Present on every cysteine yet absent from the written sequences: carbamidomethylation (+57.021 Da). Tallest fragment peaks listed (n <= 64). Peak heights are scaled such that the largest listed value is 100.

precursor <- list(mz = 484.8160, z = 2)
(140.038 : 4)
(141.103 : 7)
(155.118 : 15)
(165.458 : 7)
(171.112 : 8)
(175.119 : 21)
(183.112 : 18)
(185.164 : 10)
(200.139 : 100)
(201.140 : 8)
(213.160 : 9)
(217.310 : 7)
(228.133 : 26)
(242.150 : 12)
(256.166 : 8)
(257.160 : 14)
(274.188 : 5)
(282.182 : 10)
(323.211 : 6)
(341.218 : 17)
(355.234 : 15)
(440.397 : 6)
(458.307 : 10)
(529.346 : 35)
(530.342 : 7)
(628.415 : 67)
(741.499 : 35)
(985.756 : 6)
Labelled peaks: 171.112 [int. VA] | 175.119 [y1] | 185.164 [int. IV-CO] | 200.139 [a2] | 213.160 [int. IV] | 228.133 [b2] | 242.150 [int. VAA] | 256.166 [int. AAI] | 257.160 [y2-NH3] | 274.188 [y2] | 323.211 [b3-H2O] | 341.218 [b3] | 355.234 [int. IVAA] | 458.307 [y4] | 529.346 [y5] | 628.415 [y6] | 741.499 [y7]
Putative peptide: NLIVAAIVR
Probability: 0.99
Calculated mass: 967.6179 Da; Explained intensity: 81%; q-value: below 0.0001; Order taken from the database: N1-L2, A6-I7

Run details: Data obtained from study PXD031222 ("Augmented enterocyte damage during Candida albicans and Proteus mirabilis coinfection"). The study's record names Candida albicans and Proteus mirabilis HI4320. The study asks why coinfection of enterocytes with Candida albicans and Proteus mirabilis causes more host cell damage than either microbe alone. For proteomics, P. mirabilis was grown in plain cell culture medium (KBM) or in Candida-conditioned KBM (CCM) for 5 h. Bacterial pellets (proteome) and supernatants (secretome) were analysed to compare hemolysin HpmA abundance. Sample details: strain: HI4320; medium: KBM cell culture medium; treatment: none (unconditioned medium); time: 5 h. Protein digestion was performed with trypsin. For these measurements the instrument was Q Exactive HF.